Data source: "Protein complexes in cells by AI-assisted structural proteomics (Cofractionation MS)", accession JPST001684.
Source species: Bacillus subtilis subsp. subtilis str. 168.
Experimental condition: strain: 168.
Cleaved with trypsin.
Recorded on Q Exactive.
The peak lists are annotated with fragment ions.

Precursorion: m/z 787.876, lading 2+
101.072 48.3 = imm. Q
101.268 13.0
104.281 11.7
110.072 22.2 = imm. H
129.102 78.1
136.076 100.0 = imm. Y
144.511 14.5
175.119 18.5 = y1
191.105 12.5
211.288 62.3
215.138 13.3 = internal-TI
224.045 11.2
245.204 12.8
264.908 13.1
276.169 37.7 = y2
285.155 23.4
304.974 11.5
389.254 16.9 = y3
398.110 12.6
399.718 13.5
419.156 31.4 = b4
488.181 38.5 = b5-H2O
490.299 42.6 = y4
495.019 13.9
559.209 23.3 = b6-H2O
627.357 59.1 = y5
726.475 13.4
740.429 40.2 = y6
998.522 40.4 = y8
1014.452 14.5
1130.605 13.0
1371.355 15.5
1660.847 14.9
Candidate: [Gln->pyro-Glu]-QSYGSAEEIHTITR, very strong
PTMs: cyclisation to pyroglutamate on the N-terminus | Calculated monoisotopic mass: 1573.7372 Da | Matched intensity: 59% | Bonds covered: 8 of 13 | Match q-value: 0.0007 | Taxon: Bacillus subtilis | Observed mass: 1573.737 Da